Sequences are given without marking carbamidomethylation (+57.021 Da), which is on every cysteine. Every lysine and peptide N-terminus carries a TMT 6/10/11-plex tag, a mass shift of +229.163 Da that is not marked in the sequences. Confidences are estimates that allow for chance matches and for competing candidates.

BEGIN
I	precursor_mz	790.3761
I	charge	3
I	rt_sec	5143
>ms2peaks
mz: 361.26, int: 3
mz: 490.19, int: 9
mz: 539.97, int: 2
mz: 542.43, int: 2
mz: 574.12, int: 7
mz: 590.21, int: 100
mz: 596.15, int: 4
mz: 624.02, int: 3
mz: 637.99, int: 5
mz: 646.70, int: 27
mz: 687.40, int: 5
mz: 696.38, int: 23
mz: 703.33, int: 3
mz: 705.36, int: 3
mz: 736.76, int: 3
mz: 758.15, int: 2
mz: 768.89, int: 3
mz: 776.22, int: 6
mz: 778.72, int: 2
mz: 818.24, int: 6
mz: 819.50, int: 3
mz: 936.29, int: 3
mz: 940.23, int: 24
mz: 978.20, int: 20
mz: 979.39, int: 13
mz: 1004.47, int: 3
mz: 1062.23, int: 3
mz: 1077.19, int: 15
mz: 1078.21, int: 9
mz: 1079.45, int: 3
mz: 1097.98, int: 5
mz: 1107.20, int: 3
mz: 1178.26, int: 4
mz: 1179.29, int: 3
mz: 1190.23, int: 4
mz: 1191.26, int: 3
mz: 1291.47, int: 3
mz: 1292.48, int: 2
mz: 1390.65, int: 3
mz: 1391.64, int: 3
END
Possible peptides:
  ALQYACGN[+0.9840]ALVCDNVEDAR [0.85]
Modifications: deamidation on N8; Chemical formula: C95[13C]4H158N27[15N]O35S2; Calculated monoisotopic mass: 2368.0990 Da; Matched intensity: 79%; Bonds covered: 10 of 18; Protein: Structural maintenance of chromosomes protein 1A (SMC1A, Q14683); Observed mass: 2368.106 Da
Peak annotations:
y4 490.19
y6 703.33
y7 818.24
y8 978.20
y9 1077.19
y10 1190.23
b4 705.36
b6 936.29
b9²⁺ 590.21
b10²⁺ 646.70
b11 1391.64
b11²⁺ 696.38
b15²⁺ 940.23
b17²⁺ 1062.23
b18²⁺ 1097.98
y8 iso1 979.39
y9 iso1 1078.21
y10 iso1 1191.26

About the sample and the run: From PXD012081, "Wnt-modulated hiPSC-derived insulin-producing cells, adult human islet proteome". The sample was obtained from Homo sapiens. Recorded for this sample: run type: fraction series; material: hiPSC-derived pancreatic endocrine cells and adult pancreatic islets (mixed in TMT pool); extract: basic pH reversed-phase peptide fraction. Enzyme used for proteolysis: trypsin. Fragmentation was carried out by CID, with Orbitrap Fusion as the instrument. MS2 resolution: low (0.5 m/z tolerance).